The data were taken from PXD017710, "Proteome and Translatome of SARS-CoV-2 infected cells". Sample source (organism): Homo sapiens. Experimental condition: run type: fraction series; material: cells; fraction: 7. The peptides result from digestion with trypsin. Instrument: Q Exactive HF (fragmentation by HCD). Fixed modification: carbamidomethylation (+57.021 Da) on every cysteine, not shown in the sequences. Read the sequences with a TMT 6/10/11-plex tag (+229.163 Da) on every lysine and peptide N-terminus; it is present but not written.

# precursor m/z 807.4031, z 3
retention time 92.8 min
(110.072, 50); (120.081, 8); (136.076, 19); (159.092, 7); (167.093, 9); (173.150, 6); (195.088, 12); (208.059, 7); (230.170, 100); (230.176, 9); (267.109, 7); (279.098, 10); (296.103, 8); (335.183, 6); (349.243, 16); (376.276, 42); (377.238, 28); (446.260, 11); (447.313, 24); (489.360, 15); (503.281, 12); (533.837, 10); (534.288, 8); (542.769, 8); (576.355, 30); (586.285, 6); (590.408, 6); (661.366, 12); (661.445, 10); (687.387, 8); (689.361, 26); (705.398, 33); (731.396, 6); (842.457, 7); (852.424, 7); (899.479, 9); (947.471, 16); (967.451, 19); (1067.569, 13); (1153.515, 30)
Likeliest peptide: FS[Dehydrated]GWYDADLSPAGHEEAK
Reliability: 0.90
Modified residues: dehydration on S2 | Molecular formula: C105[13C]8H160N24[15N]2O33 | Error: +1.0 ppm | Explained intensity: 83% | Protein match: Phosphoglycerate mutase 1 (PGAM1, P18669) | Residues: 22-39 | Measured neutral mass: 2419.187 Da | Residues the ladder does not order: A7-D8, L9-S10, P11-A12
Fragment assignments:
110.072 imm. H
120.081 imm. F
136.076 imm. Y
159.092 imm. W
167.093 internal-GH-CO
195.088 internal-GH
230.170 whole tag
267.109 internal-HE
279.098 internal-YD
349.243 a_1
376.276 y_1
377.238 b_1
446.260 b_2
447.313 y_2
503.281 b_3
534.288 y_8(2+)
576.355 y_3
661.366 a_4
687.387 y_4-H2O
689.361 b_4
705.398 y_4
842.457 y_5
852.424 b_5
899.479 y_6
967.451 b_6
1067.569 y_8
1153.515 b_8